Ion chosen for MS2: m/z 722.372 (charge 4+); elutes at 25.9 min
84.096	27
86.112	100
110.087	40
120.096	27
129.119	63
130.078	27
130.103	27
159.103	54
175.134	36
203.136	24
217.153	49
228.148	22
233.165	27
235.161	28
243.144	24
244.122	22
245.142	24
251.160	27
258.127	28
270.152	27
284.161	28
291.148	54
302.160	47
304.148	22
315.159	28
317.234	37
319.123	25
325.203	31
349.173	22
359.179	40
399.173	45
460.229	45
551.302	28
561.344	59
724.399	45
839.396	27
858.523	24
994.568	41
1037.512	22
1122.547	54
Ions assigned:
561.344,y5
724.399,y6 +Y
1122.547,y9 +PWD
1037.512,b9
Best candidate: NPIIIHYDAWWGAVKPWDYPFGLK (60%)
Measured neutral mass: 2885.459 Da

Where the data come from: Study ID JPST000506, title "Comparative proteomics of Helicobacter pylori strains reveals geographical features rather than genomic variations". Sample details: organism: Helicobacter pylori. Cleavage enzyme: trypsin.